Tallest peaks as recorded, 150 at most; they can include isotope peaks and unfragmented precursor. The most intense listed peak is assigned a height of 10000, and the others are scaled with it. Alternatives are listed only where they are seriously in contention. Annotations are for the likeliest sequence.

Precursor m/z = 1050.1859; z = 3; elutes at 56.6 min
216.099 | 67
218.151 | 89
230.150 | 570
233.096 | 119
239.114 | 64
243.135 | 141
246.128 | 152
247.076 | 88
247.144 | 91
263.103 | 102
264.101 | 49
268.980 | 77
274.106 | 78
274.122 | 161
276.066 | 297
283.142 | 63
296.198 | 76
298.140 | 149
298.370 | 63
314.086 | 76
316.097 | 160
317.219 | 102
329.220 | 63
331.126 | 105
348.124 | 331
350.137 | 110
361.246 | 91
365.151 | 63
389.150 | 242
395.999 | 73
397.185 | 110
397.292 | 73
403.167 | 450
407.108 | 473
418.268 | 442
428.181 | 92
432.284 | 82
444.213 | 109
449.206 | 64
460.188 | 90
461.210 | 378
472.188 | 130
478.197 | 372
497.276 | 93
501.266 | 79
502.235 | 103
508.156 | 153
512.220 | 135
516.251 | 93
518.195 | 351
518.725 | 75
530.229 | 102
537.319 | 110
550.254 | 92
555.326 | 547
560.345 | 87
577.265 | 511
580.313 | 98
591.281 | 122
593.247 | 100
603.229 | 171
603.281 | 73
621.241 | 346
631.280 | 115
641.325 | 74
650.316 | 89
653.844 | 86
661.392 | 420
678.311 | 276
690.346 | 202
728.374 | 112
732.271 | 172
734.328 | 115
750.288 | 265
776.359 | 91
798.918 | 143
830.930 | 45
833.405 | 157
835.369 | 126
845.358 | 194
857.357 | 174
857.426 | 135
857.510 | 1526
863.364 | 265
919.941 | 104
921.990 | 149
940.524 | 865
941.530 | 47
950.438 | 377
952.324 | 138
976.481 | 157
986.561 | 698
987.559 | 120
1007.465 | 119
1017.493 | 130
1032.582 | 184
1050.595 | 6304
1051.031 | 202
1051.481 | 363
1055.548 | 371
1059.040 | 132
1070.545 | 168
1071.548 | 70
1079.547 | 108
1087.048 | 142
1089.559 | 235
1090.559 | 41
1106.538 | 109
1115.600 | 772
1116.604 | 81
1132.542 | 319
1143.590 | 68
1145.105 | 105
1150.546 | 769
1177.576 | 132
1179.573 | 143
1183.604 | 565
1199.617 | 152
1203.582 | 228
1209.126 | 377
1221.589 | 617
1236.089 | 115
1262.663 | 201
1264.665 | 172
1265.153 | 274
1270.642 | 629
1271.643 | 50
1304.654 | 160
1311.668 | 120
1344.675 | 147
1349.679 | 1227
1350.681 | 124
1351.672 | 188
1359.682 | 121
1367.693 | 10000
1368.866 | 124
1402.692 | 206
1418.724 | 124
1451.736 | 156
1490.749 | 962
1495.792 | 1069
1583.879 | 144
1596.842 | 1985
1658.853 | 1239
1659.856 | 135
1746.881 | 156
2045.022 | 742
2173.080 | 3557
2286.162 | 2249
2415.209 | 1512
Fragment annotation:
218.151,y2
317.219,y3
418.268,y4
555.326,y5
940.524,y9
1055.548,y10
1183.604,y12
1270.642,y13
1367.693,y14
1495.792,y15
1596.842,y16
798.918,y16^2
921.990,y18^2
2045.022,y20
2173.080,y22
1087.048,y22^2
2286.162,y23
1143.590,y23^2
2415.209,y24
1264.665,y25^2
1344.675,y26^2
461.210,b4
621.241,b5
734.328,b6
863.364,b7
537.319,y5-H2O
1349.679,y14-H2O
1199.617,y24-NH3^2
603.229,b5-H2O
845.358,b7-H2O
593.247,a5
835.369,a7
216.099,GAS internal
230.150,TK internal
233.096,TM internal
239.114,HT internal
243.135,LE internal
246.128,C[Carbamidomethyl]L-CO internal
247.076,MD internal
247.144,FV internal
263.103,DF internal
274.106,ASD internal
274.122,C[Carbamidomethyl]L internal
276.066,DC[Carbamidomethyl] internal
329.220,VTK internal
331.126,GASD internal
348.124,TMD internal
350.137,SDF internal
389.150,DC[Carbamidomethyl]L internal
403.167,C[Carbamidomethyl]LE internal
407.108,MDC[Carbamidomethyl] internal
428.181,PSGAD internal
449.206,SDFV internal
508.156,TMDC[Carbamidomethyl] internal
516.251,C[Carbamidomethyl]LEL internal
518.195,DC[Carbamidomethyl]LE internal
941.530,y9 iso1
1271.643,y13 iso1
1350.681,y14-H2O iso1
Proposed peptides:
* ITMDC[Carbamidomethyl]LELGASDFVTKPSGADSANLHTVAK [99%]
PTMs: carbamidomethylation on C5 | Precursor mass error: +4.5 ppm | Cleavages seen: 18 of 29 | Neutral mass: 3147.536 Da | Residues the ladder does not order: I1-D4, G9-A10, S11-D12, F13-V14, G19-A20, S22-L25, A29-K30

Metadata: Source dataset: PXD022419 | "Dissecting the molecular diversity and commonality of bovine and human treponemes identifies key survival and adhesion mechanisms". Protease used: trypsin. Instrument | Q Exactive.